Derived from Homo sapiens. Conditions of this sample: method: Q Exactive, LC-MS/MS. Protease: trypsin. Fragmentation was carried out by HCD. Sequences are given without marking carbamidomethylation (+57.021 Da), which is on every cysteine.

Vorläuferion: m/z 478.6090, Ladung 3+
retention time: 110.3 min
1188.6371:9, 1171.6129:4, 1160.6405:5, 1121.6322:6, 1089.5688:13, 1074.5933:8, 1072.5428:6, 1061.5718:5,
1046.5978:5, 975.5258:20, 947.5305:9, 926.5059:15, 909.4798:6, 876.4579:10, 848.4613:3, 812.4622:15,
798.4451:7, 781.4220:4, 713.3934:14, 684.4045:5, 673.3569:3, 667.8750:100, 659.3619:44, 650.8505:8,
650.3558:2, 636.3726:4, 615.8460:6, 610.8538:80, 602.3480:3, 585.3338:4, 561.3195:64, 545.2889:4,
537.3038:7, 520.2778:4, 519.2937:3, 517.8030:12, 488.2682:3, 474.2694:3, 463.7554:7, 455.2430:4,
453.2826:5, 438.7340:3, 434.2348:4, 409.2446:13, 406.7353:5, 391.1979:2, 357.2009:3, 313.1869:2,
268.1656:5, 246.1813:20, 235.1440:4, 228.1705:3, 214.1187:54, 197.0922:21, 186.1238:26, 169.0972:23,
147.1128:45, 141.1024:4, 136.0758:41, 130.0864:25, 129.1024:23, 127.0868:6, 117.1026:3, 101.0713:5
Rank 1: VNVSERLVQYVK, 99%
Modifications: none
Molecular formula: C64H108N18O19
Calculated mass: 1432.8038 Da
Explained intensity: 73%
Source protein: Amine oxidase [flavin-containing] A (MAOA, P21397)
Order not shown by the fragments: R6-L7
Annotated peaks: 101.0713 = imm(Q) | 129.1024 = y1-H2O | 130.0864 = y1-NH3 | 136.0758 = imm(Y) | 147.1128 = y1 | 186.1238 = a2 | 197.0922 = b2-NH3 | 214.1187 = b2 | 228.1705 = y2-H2O | 246.1813 = y2 | 313.1869 = b3 | 391.1979 = VQY internal | 409.2446 = y3 | 453.2826 = y7++ | 517.8030 = y8++ | 519.2937 = y4-H2O | 520.2778 = y4-NH3 | 537.3038 = y4 | 561.3195 = y9++ | 610.8538 = y10++ | 636.3726 = y5 | 659.3619 = y11-NH3++ | 667.8750 = y11++ | 781.4220 = b7-NH3 | 798.4451 = b7 | 1121.6322 = y9 | 1160.6405 = a10 | 1171.6129 = b10-NH3 | 1188.6371 = b10